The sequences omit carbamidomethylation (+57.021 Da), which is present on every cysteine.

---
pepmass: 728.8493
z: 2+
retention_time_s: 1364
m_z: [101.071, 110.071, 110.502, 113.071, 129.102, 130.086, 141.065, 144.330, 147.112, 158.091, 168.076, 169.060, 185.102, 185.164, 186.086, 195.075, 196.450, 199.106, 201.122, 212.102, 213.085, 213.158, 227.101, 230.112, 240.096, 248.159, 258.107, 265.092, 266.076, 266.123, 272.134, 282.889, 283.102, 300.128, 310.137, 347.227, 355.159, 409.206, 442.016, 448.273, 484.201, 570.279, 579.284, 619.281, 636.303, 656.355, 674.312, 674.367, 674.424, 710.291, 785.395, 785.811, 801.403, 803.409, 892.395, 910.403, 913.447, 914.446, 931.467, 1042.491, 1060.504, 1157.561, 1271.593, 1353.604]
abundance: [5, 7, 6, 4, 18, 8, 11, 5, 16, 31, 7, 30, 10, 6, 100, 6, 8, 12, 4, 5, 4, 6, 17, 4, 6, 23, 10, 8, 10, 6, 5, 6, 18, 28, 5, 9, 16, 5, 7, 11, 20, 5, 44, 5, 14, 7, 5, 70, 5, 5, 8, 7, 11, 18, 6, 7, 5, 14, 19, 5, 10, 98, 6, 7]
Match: NANPEQEPETVTK
Assignment confidence: confident, 99%
Modified residues: none | Intensity explained: 80% | Cleavages seen: 10 of 12 | Protein match: Crystallin beta-gamma domain containing 1a (crybg1a, A0A671W128) | Position in protein: 1540-1552 | Neutral mass: 1455.684 Da
Peak assignments: 101.071 = imm Q, 129.102 = y1-18, 130.086 = y1-17, 147.112 = y1, 158.091 = a2, 168.076 = b2-18, 169.060 = b2-17, 186.086 = b2, 199.106 = internal-PE-28, 201.122 = internal-TV, 212.102 = internal-NP, 227.101 = internal-PE, 230.112 = internal-EQ-28, 240.096 = internal-EQ-18, 248.159 = y2, 258.107 = internal-EQ, 272.134 = a3, 283.102 = b3-17, 300.128 = b3, 347.227 = y3, 355.159 = internal-PEQ, 448.273 = y4, 484.201 = internal-PEQE, 570.279 = y10-18^2, 579.284 = y10^2, 636.303 = y11^2, 656.355 = y6-18, 674.367 = y6, 710.291 = internal-PEQEPE, 785.395 = y7-18, 803.409 = y7, 914.446 = y8-17, 931.467 = y8, 1042.491 = y9-18, 1060.504 = y9, 1157.561 = y10, 1271.593 = y11

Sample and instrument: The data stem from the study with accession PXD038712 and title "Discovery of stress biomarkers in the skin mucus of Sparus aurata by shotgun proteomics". In terms of species, the sample is from Sparus aurata. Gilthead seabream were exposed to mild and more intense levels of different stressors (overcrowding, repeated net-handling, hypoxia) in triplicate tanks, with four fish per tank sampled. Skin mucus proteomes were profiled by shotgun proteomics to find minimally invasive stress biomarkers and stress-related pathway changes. Experimental condition: material: skin mucus; treatment: hypoxia. The digestion used trypsin. Instrument of acquisition: Q Exactive.